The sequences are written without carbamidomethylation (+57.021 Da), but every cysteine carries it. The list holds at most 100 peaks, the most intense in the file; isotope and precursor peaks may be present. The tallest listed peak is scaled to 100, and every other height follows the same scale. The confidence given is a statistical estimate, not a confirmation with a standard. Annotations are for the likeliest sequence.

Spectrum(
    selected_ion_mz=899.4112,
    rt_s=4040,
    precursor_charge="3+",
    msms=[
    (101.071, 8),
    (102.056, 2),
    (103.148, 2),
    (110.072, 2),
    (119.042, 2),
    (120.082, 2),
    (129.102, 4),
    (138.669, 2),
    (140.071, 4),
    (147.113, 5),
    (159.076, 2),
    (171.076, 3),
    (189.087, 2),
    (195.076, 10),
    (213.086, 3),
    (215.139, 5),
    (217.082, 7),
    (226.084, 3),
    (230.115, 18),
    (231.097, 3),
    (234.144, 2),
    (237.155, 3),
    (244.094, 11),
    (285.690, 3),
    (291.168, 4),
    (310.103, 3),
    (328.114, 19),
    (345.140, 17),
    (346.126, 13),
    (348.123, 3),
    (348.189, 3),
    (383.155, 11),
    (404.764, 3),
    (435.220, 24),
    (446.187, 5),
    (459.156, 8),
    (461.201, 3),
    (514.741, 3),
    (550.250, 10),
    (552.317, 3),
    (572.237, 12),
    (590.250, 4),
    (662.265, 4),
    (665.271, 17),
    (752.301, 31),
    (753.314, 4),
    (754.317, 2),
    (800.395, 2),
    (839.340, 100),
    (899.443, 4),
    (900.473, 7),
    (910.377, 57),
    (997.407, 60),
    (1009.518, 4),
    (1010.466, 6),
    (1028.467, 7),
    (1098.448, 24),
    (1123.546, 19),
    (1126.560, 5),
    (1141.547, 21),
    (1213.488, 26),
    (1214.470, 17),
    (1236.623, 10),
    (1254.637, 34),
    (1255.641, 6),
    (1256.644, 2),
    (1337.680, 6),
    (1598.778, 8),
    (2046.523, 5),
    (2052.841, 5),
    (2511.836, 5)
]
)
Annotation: Imm-Q at 101.071, a1 at 102.056, Imm-H at 110.072, y1-H2O at 129.102, y1 at 147.113, internal SA at 159.076, internal TS-H2O at 171.076, internal TS at 189.087, b2-H2O at 213.086, internal TL at 215.139, internal TD at 217.082, internal TQ at 230.115, b2 at 231.097, y2 at 234.144, internal QD at 244.094, y3 at 291.168, b3-H2O at 328.114, internal TQD at 345.140, b3 at 346.126, internal TDM at 348.123, y4 at 348.189, y5 at 435.220, internal TQDT at 446.187, b4-H2O at 459.156, b9²⁺ at 514.741, y6 at 550.250, b5-H2O at 572.237, b5 at 590.250, y14-H2O²⁺ at 662.265, y7 at 665.271, y8 at 752.301, y9 at 839.340, y10 at 910.377, y11 at 997.407, b9-H2O at 1010.466, b9 at 1028.467, y12 at 1098.448, b10-H2O at 1123.546, b10 at 1141.547, y13 at 1213.488, b11-H2O at 1236.623, b11 at 1254.637, b11 iso1 at 1255.641, b11 iso2 at 1256.644, b12-H2O at 1337.680, b14 at 1598.778
First choice: ETDMLLSHTLLTQDTSASSDDSGGSK
Estimated probability: 0.99
Chemical formula: C108H178N30O48S; Intensity explained: 85%; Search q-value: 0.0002; Organism: Drosophila melanogaster; Observed mass: 2695.212 Da; Residues whose order the peaks leave open: E1-T2, M4-L5, L6-T9, T12-Q13

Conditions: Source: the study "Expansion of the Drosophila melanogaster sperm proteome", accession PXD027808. Derived from Drosophila melanogaster. Sample conditions: strain: w1118; material: sperm from seminal vesicles; time: 7 days old; medium: cornmeal medium. The peptides come from proteins digested with trypsin. MS used: Q Exactive.